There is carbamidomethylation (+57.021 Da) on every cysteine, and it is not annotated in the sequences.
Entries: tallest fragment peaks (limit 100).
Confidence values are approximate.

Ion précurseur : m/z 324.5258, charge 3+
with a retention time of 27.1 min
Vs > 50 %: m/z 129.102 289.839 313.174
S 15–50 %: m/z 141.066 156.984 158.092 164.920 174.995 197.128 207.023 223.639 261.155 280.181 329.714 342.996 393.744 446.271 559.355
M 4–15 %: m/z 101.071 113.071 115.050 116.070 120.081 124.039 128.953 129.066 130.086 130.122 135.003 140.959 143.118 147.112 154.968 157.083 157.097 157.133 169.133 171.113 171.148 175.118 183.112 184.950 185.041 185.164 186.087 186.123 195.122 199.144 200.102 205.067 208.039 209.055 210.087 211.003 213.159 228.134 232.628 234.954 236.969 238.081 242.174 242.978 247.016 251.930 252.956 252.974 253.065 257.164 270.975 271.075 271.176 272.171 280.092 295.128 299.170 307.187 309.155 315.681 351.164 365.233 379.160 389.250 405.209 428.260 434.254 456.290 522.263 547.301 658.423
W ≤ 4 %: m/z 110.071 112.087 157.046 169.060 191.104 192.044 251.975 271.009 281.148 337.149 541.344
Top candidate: NAGAVIGKGGK (secure)
Modifications: none
Monoisotopic mass: 970.5560 Da
Error: -0.4 ppm
Bonds covered: 8 of 10
Organism: Homo sapiens
Measured neutral mass: 970.556 Da
Stretches of unproven order: N1-A2
Explained peaks:
129.10  y1-H2O
130.09  y1-NH3
147.11  y1
158.09  a2
169.06  b2-NH3
186.09  b2
186.12  y2-H2O
200.10  int AGA
223.64  y5^2
228.13  int GAV
261.16  y3
280.18  y6^2
299.17  int AGAV
329.71  y7^2
365.23  y8^2
389.25  y4
393.74  y9^2
446.27  y5
559.36  y6
658.42  y7

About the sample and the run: The sample was sourced from Homo sapiens. Experimental condition: strain: K562; material: nuclei; treatment: UV crosslinking; dose: 0.4 J/cm2 UVC; extract: serial poly(A) RNA interactome capture; method: nanoLC-MS/MS Q Exactive Plus, data-dependent; fraction: strong anion exchange pH 11. Protein digestion was performed with trypsin. Which fragmentation method? HCD.